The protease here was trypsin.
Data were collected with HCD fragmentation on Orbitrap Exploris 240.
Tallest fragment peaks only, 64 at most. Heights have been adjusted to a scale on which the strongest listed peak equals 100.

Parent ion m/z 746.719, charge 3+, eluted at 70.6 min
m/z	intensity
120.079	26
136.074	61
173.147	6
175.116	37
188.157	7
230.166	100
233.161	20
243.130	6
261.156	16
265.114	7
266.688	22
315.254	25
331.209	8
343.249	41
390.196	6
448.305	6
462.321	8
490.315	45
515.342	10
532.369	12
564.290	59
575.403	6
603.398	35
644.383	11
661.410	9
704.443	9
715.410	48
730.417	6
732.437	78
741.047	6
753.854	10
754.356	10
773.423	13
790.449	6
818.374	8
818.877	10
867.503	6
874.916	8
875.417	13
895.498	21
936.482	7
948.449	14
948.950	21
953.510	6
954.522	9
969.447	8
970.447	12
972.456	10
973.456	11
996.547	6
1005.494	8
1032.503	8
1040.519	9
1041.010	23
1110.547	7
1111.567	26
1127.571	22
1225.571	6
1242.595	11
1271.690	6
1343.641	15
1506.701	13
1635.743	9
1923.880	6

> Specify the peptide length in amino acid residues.
A total of 14 residues.

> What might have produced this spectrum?
[TMT6plex]-LFLEYTDSSYEEK[TMT6plex]R, probability 0.99

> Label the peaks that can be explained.
175.116: y1 | 532.369: y2 | 266.688: y2++ | 661.410: y3 | 331.209: y3++ | 790.449: y4 | 953.510: y5 | 1127.571: y7 | 564.290: y7++ | 1242.595: y8 | 1343.641: y9 | 1506.701: y10 | 753.854: y10++ | 1635.743: y11 | 818.374: y11++ | 874.916: y12++ | 948.449: y13++ | 343.249: b1 | 490.315: b2 | 603.398: b3 | 732.437: b4 | 895.498: b5 | 996.547: b6 | 1111.567: b7 | 515.342: y2-NH3 | 644.383: y3-NH3 | 773.423: y4-NH3 | 936.482: y5-NH3 | 1110.547: y7-NH3 | 1225.571: y8-NH3 | 315.254: a1 | 462.321: a2 | 575.403: a3 | 704.443: a4 | 867.503: a5 | 741.047: precursor-NH3+++ | 233.161: internal FL-CO | 243.130: internal LE | 261.156: internal FL | 265.114: internal YT | 390.196: internal FLE | 120.079: imm F | 136.074: imm Y | 230.166: intact tag | 754.356: y10++ M+1 | 818.877: y11++ M+1 | 875.417: y12++ M+1 | 948.950: y13++ M+1